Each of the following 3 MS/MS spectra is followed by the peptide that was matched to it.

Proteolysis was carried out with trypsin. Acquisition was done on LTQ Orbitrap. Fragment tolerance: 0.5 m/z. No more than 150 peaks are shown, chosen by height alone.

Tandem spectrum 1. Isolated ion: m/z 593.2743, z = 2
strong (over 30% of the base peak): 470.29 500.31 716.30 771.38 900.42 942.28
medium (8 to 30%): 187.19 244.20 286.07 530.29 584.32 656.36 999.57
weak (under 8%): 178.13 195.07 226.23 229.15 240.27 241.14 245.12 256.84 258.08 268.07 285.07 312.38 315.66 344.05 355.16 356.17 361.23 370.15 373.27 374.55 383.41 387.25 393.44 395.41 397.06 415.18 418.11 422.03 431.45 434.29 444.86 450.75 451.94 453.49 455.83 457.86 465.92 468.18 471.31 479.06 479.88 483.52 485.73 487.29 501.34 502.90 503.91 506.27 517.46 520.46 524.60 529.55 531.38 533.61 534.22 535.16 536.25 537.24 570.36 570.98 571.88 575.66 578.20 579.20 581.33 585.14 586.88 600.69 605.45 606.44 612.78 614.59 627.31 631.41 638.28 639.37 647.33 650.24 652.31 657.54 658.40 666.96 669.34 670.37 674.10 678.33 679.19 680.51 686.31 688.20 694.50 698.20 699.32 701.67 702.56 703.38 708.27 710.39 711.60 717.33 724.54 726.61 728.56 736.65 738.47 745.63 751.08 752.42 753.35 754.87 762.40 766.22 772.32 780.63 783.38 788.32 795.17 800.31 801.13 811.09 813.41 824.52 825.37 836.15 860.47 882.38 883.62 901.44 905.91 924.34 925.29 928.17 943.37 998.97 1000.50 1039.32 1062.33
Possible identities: {"DAVEDWPEPK": "99%"}
Mods: none
Mass error: -0.8 ppm
Neutral mass: 1184.534 Da
Order not shown by the fragments: D1-A2, P9-K10
Assignments:
900.42 y7+
500.31 y8++
470.29 y4+
771.38 y6+
716.30 b6+
942.28 b8+
656.36 y5+
584.32 precursor-H2O++
244.20 y2+
286.07 b3+
999.57 y8+
530.29 b5+
187.19 b2+
924.34 b8-H2O+
415.18 b4+
698.20 b6-H2O+
901.44 y7+ M+1
373.27 y3+
813.41 b7+
355.16 y3-H2O+
943.37 b8+ M+1
717.33 b6+ M+1
772.32 y6+ M+1
882.38 y7-H2O+
268.07 b3-H2O+
657.54 y5+ M+1
531.38 b5+ M+1
1000.50 y8+ M+1
471.31 y4+ M+1
925.29 b8-H2O+ M+1
699.32 b6-H2O+ M+1
356.17 y3-H2O+ M+1

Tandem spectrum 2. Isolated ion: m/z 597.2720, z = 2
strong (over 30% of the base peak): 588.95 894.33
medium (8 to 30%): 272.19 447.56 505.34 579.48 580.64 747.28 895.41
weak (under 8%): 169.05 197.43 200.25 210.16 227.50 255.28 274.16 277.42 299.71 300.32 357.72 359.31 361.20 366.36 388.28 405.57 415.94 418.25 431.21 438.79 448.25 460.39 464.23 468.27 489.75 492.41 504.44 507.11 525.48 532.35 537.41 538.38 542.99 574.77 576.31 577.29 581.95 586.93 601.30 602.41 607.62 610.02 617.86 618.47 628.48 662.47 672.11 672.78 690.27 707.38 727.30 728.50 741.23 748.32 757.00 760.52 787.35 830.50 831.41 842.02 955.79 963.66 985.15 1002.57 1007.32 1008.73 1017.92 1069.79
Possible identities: {"WIM[Oxidation]GNASGGER": "99%"}
Mods: oxidation on M3
Mass error: -0.0 ppm
Neutral mass: 1192.529 Da
Order not shown by the fragments: W1-I2, G8-R11
Assignments:
894.33 y9+
747.28 y8+
505.34 y5+
447.56 y9++ or b3+
895.41 y9+ M+1
272.19 a2+
300.32 b2+
690.27 y7+
418.25 y4+
748.32 y8+ M+1
601.30 b5-NH3+
1002.57 b10-NH3+
576.31 y6+
602.41 b5-NH3+ M+1

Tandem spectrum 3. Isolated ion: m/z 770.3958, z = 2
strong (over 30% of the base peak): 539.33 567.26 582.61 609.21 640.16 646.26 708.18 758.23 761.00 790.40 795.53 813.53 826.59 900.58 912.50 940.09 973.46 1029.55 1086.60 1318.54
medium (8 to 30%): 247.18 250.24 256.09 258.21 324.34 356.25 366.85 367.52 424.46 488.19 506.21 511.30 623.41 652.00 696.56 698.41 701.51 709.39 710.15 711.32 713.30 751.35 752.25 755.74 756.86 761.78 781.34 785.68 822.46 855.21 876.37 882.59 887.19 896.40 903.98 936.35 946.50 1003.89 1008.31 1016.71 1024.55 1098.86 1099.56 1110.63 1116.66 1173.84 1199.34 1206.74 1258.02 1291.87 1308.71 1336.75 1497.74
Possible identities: {"GPWLLFVSESGYGK": "99%"}
Mods: none
Mass error: +0.1 ppm
Neutral mass: 1538.777 Da
Order not shown by the fragments: G1-L4, G13-K14
Assignments:
973.46 y9+
813.53 b7+
826.59 y8+
761.00 precursor-H2O++
567.26 b5+
900.58 b8+
795.53 b7-H2O+
1086.60 y10+
1029.55 b9+
539.33 a5+
640.16 y6+
1336.75 b12+
424.46 y4+
882.59 b8-H2O+
1116.66 b10+
511.30 y5+
696.56 b6-H2O+
623.41 y6-NH3+
1173.84 b11+